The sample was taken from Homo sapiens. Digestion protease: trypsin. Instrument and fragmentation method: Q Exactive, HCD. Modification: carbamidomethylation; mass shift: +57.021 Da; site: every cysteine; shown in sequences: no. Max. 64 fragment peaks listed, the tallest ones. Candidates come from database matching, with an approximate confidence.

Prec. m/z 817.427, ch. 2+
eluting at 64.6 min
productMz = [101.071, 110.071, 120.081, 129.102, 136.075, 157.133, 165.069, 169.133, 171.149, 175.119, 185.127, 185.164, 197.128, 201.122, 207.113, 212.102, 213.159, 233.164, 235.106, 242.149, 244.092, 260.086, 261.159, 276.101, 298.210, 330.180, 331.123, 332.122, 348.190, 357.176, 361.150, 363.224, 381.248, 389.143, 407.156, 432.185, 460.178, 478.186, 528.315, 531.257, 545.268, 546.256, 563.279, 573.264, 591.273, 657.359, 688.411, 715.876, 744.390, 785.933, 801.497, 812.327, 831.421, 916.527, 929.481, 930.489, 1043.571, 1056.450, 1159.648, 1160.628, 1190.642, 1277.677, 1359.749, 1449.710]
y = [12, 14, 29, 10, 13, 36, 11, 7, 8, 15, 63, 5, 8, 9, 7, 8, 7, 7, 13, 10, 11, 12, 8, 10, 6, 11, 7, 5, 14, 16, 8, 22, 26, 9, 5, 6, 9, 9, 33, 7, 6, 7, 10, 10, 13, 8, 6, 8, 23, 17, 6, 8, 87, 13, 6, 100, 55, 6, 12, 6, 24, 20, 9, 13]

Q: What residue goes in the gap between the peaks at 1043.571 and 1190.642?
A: It works out to 147.071, which fits phenylalanine (F) (residue mass 147.068).

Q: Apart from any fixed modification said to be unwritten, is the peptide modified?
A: Yes, this peptide has a heavy SILAC label on R15.

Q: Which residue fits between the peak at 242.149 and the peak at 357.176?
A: The gap comes to 115.027. The residue that fits is aspartate (D), residue mass 115.027.

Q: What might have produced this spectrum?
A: {"LAGDSFIVSSEFPVR(+10)": "very strong"}

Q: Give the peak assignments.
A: 120.081 = immonium F, 157.133 = a2, 169.133 = internal PV-CO, 185.127 = b2, 185.164 = internal IV-CO, 197.128 = internal PV, 207.113 = internal SF-CO, 213.159 = internal IV, 233.164 = internal FI-CO, 235.106 = internal SF, 242.149 = b3, 244.092 = internal AGD, 260.086 = internal GDS, 261.159 = internal FI, 330.180 = internal SFI-H2O, 331.123 = internal AGDS, 348.190 = internal SFI, 357.176 = b4, 381.248 = y3, 407.156 = internal GDSF, 528.315 = y4, 563.279 = a6, 573.264 = b6-H2O, 591.273 = b6, 657.359 = y5, 744.390 = y6, 831.421 = y7, 930.489 = y8, 1043.571 = y9, 1190.642 = y10, 1277.677 = y11, 1449.710 = b14

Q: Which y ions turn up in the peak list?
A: y3, y4, y5, y6, y7, y8, y9, y10 and y11.